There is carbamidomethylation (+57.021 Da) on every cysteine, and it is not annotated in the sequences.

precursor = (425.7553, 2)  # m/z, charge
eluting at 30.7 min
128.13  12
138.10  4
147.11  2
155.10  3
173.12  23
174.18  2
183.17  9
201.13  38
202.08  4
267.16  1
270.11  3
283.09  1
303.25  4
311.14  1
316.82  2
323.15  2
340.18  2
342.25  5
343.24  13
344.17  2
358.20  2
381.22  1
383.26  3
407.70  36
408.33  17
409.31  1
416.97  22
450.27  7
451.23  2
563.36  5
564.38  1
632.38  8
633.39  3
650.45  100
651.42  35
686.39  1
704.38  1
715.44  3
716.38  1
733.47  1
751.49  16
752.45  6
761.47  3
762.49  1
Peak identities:
| m/z | ion |
|---|---|
| 147.11 | y_1+ |
| 303.25 | y_3+ |
| 450.27 | y_4+ |
| 563.36 | y_5+ |
| 650.45 | y_6+ |
| 751.49 | y_7+ |
| 201.13 | b_2+ |
| 704.38 | b_7+ |
| 632.38 | y_6-H2O+ |
| 316.82 | y_6-H2O++ |
| 183.17 | b_2-H2O+ |
| 270.11 | b_3-H2O+ |
| 383.26 | b_4-H2O+ |
| 173.12 | a_2+ |
| 416.97 | p-H2O++ |
| 451.23 | y_4+ isotope |
| 564.38 | y_5+ isotope |
| 651.42 | y_6+ isotope |
| 752.45 | y_7+ isotope |
Sequence: VTSIFGVK
Match probability: 0.99
Monoisotopic mass: 849.4960 Da
Intensity explained: 70%
Backbone bonds with an ion: 6 of 7
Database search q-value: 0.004
Source protein: Isoleucine--tRNA ligase, cytoplasmic (IARS1, P41252)
Location: 1118-1125
Protein's organism: Homo sapiens
Precursor neutral mass: 849.496 Da
Specificity: one end was not made by the enzyme
Order not fixed by the main ion series: G6-V7

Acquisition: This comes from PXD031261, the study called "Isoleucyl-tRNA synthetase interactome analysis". The material is from Homo sapiens. Proteins were digested with trypsin. Mass spectrometer: Orbitrap Fusion Lumos. Fragmentation method: CID. Fragments were measured at unit resolution, so match them within 0.5 m/z.